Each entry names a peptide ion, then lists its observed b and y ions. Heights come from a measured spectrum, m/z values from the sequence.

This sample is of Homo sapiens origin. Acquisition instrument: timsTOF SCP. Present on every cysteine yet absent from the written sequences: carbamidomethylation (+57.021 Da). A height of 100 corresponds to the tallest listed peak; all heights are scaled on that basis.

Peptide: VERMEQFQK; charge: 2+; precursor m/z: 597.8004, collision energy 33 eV
385.22 77 b3
422.24 27 y3
516.26 75 b4
550.30 46 y4
645.30 100 b5
679.34 45 y5
773.36 13 b6
810.38 7 y6
920.43 61 b7
1048.49 43 b8
1095.53 42 y8

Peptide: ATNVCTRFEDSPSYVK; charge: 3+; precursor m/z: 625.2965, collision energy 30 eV
593.33 42 y5
664.83 63 y11^2+
744.84 8 y12^2+
794.38 100 y13^2+
851.40 62 y14^2+
924.43 37 y8

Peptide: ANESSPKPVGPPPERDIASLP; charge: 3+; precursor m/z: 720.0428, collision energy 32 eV
316.19 46 y3
402.16 100 b4
484.25 67 b10^2+
532.77 70 b11^2+
596.32 97 y11^2+
714.34 29 b7
771.44 42 y7
835.47 53 y16^2+
886.45 75 b17^2+
910.46 56 b9
922.50 63 y18^2+
965.49 56 b19^2+
967.48 35 b10
987.02 52 y19^2+
997.53 39 y9
1022.03 59 b20^2+
1094.58 63 y10

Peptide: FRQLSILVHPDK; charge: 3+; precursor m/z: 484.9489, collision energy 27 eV
248.63 70 y4^2+
304.18 41 b2
316.68 14 b5^2+
354.71 47 y6^2+
359.19 73 y3
429.76 74 b7^2+
432.24 51 b3
496.25 52 y4
545.32 41 b4
595.32 100 y5
632.35 70 b5
653.39 47 y11^2+
653.87 48 b11^2+
708.40 61 y6
745.44 73 b6
821.49 47 y7
858.52 29 b7
908.52 19 y8

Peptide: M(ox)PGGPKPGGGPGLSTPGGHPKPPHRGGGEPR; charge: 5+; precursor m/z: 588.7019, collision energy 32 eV
272.17 57 y2
364.69 75 y7^2+
398.19 100 b9^2+
426.71 58 b10^2+
475.23 6 b11^2+
481.75 69 y9^2+
503.74 63 b12^2+
530.28 63 y10^2+
572.28 56 y6
584.29 34 b6
603.80 82 b14^2+
642.85 54 y12^2+
681.34 86 b7
711.38 56 y13^2+
728.38 61 y7
739.89 82 y14^2+
768.40 71 y15^2+
795.38 7 b9
816.93 72 y16^2+
867.45 62 y17^2+
910.97 75 y18^2+
989.50 33 b22^2+
1006.48 70 b12
1284.69 41 y12

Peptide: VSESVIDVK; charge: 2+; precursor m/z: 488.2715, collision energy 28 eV
147.11 4 y1
246.18 33 y2
316.15 50 b3
361.21 100 y3
403.18 60 b4
474.29 54 y4
502.25 28 b5
573.36 47 y5
615.33 34 b6
660.39 80 y6
730.36 34 b7
789.44 43 y7
876.47 85 y8

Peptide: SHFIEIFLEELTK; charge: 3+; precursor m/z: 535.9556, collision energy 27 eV
440.24 100 y7^2+
485.25 50 b4
490.29 40 y4
614.29 76 b5
619.33 40 y5
727.38 64 b6
732.41 23 y6
874.45 43 b7
879.48 97 y7

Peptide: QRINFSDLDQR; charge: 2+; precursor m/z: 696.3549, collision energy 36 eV
303.18 100 y2
512.29 53 b4
531.29 42 y4
659.36 73 b5
733.35 74 y6
746.39 50 b6
861.42 39 b7
974.51 36 b8
994.46 9 y8
1089.53 35 b9
1107.54 24 y9

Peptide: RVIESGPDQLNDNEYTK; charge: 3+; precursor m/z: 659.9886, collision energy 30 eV
369.26 48 b3
370.21 91 b7^2+
411.22 85 y3
491.75 100 b9^2+
498.30 46 b4
540.27 55 y4
562.76 58 y9^2+
585.34 50 b5
642.36 45 b6
654.31 51 y5
697.32 87 y12^2+
739.41 49 b7
769.34 62 y6
784.37 58 b14^2+
854.44 63 b8
883.38 94 y7
916.43 74 b16^2+
982.50 49 b9
996.46 34 y8

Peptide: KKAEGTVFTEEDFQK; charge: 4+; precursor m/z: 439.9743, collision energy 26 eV
422.24 72 y3
457.28 74 b4
514.30 30 b5
537.27 97 y4
615.35 70 b6
666.31 54 y5
714.41 30 b7
795.35 100 y6
861.48 44 b8
896.40 46 y7